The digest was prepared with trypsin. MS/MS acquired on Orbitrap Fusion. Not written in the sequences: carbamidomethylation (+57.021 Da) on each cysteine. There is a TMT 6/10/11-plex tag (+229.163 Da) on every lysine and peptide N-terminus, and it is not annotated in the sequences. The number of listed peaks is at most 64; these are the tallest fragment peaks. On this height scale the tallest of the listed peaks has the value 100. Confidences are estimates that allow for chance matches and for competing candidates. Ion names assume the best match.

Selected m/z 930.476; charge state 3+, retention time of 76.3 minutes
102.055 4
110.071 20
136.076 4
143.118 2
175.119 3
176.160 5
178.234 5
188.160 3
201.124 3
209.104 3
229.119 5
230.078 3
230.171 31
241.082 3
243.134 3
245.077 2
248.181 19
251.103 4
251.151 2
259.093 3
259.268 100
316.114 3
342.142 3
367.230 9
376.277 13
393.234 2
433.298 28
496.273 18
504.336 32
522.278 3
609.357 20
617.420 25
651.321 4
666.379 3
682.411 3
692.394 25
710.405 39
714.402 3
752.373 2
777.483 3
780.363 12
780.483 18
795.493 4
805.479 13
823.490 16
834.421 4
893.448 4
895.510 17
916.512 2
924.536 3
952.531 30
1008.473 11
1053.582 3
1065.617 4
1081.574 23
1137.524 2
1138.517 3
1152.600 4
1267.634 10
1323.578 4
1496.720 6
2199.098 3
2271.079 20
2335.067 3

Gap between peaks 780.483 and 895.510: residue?
Observed 115.027, residue mass 115.027, matched to asparagine (N) with deamidation.

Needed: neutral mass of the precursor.
Take the m/z, subtract 1.00728, multiply what remains by 3, and you get 2788.406 Da.

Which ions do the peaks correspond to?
[(376.277, "y1"), (433.298, "y2"), (504.336, "y3"), (617.420, "y4"), (780.483, "y5"), (895.510, "y6"), (1065.617, "y8"), (367.230, "b1"), (496.273, "b2"), (609.357, "b3"), (710.405, "b4"), (823.490, "b5"), (952.531, "b6"), (1081.574, "b7"), (1267.634, "b9"), (1496.720, "b11"), (692.394, "b4-H2O"), (805.479, "b5-H2O"), (682.411, "a4"), (795.493, "a5"), (924.536, "a6"), (1053.582, "a7"), (201.124, "int DL-CO"), (229.119, "int DL"), (230.078, "int DN"), (241.082, "int EE-H2O"), (243.134, "int EL"), (259.093, "int EE"), (316.114, "int EAD"), (102.055, "immonium E"), (110.071, "immonium H"), (136.076, "immonium Y"), (230.171, "intact tag")]

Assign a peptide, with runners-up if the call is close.
* HELTIEEADNDLDGLN(deam)YLAGK - firm

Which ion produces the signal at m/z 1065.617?
That peak, m/z 1065.617, is y8: the last 8 residues (GLNYLAGK), charge 1+.

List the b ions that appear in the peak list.
b1, b2, b3, b4, b5, b6, b7, b9 and b11.

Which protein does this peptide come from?
Glucose-6-phosphate isomerase (pgi, P80860), residues 336 to 356.